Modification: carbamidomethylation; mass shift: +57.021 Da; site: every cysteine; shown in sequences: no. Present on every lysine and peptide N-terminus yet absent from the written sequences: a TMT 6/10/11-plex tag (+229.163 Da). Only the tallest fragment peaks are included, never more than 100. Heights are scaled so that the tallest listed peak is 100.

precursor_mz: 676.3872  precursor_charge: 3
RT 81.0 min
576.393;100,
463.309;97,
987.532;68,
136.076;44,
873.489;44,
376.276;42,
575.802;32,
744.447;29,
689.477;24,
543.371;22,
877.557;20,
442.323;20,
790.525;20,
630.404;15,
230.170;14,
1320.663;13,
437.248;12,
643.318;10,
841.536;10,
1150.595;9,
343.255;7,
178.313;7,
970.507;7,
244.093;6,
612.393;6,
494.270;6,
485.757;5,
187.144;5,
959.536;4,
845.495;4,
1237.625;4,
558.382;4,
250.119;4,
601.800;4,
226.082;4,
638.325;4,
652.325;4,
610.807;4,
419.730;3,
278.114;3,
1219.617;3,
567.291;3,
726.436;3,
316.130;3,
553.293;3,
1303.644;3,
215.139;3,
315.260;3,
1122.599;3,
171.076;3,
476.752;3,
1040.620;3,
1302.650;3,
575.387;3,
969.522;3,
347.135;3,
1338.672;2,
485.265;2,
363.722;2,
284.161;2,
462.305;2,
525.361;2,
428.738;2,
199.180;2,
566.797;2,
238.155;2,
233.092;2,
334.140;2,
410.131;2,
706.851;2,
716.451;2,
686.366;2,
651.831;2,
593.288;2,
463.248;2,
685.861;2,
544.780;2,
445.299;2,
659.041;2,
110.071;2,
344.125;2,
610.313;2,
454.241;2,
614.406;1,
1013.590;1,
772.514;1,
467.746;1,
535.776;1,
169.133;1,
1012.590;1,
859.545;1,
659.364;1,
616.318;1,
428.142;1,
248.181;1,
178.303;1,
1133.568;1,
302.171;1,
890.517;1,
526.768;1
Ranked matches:
1) IVTSNENYSTILSK 99%
PTMs: only the fixed ones
Intensity explained: 78%
Bond coverage: 13 of 13
Peak identities: 136.076 [immonium Y] | 187.144 [internal TI-CO] | 215.139 [internal TI] | 226.082 [internal NE-H2O] | 230.170 [tag ion] | 244.093 [internal NE] | 250.119 [internal NY-CO] | 278.114 [internal NY] | 284.161 [internal STI-H2O] | 302.171 [internal STI] | 315.260 [a1+] | 343.255 [b1+] | 376.276 [y1+] | 442.323 [b2+] | 445.299 [y2-H2O+] | 463.309 [y2+] | 525.361 [b3-H2O+] | 543.371 [b3+] | 558.382 [y3-H2O+] | 576.393 [y3+] | 612.393 [b4-H2O+] | 630.404 [b4+] | 689.477 [y4+] | 716.451 [a5+] | 726.436 [b5-H2O+] | 744.447 [b5+] | 772.514 [y5-H2O+] | 790.525 [y5+] | 845.495 [a6+] | 859.545 [y6-H2O+] | 873.489 [b6+] | 877.557 [y6+] | 959.536 [a7+] | 969.522 [b7-H2O+] | 970.507 [b7-NH3+] | 987.532 [b7+] | 1040.620 [y7+] | 1122.599 [a8+] | 1133.568 [b8-NH3+] | 1150.595 [b8+] | 1219.617 [b9-H2O+] | 1237.625 [b9+] | 1320.663 [b10-H2O+] | 1338.672 [b10+]

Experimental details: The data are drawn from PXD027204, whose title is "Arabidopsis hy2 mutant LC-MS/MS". Sampled organism(s): Arabidopsis thaliana. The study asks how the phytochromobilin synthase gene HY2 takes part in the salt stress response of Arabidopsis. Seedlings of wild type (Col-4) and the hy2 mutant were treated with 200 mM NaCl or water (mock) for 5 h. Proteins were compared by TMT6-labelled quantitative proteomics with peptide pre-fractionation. Recorded for this sample: strain: Col-4; material: seedlings; genotype: wild type; medium: half-strength Murashige and Skoog, 1% sucrose, agar; fraction: 5. Cleaved with trypsin. The fragmentation method was HCD, and the measurements were made on Orbitrap Fusion Lumos.